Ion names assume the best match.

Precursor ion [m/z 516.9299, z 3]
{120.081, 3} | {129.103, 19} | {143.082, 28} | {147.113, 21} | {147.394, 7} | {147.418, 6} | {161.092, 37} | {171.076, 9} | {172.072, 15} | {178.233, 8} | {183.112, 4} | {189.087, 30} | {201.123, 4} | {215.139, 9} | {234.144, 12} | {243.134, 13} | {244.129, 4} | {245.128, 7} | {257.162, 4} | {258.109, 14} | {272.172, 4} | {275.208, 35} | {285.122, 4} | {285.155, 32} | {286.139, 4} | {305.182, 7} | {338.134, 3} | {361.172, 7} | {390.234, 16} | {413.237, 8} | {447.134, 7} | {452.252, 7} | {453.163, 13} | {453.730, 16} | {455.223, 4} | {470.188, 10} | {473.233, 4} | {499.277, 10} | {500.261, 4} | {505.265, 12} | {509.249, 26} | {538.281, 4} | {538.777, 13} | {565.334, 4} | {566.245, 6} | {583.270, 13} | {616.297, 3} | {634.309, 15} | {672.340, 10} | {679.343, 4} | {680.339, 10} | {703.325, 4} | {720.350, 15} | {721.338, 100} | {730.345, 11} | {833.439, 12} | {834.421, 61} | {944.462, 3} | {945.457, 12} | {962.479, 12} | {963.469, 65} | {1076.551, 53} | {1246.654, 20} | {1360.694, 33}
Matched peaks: y1 at 147.11, y2 at 275.21, y3 at 390.23, y4 at 505.27, y5 at 634.31, y6 at 721.34, y6 2+ at 361.17, y7 at 834.42, y8 at 963.47, y9 at 1076.55, y9 2+ at 538.78, y11 at 1246.65, y12 at 1360.69, b2 at 189.09, b5 at 473.23, y1-H2O at 129.10, y4-H2O 2+ at 244.13, y5-H2O at 616.30, y6-H2O at 703.33, y8-H2O at 945.46, y12-NH3 2+ at 672.34, b2-H2O at 171.08, b3-H2O at 285.12, b5-H2O at 455.22, a2 at 161.09, NG internal at 172.07, IS-H2O internal at 183.11, IS internal at 201.12, LE-CO internal at 215.14, LE internal at 243.13, NGL internal at 285.16, SEDN[+0.9840] internal at 447.13
Top candidate: STNGLLEISEDN[+0.9840]KK
ID confidence: confident
Modifications: deamidation on N12; Elemental formula: C64H109N17O27; Calculated monoisotopic mass: 1547.7679 Da; Precursor error: -0.0 ppm; Cleavages seen: 11 of 13; From protein: La protein homolog (LOC113506909, A0A7E5WXI8); Precursor neutral mass: 1547.768 Da; Order not fixed by the main ion series: S1-T2, G4-L5

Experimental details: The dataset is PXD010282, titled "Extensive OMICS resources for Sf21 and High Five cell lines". Organisms in this study: Spodoptera frugiperda and Trichoplusia ni. The sample: strain: High Five; material: cells; extract: tryptic peptides, high pH reversed-phase prefractionated; method: MaxQuant Andromeda peak list, HCD FTMS. Digestion: trypsin. Where isotope peaks gave a fragment's charge, it was converted to its singly charged m/z.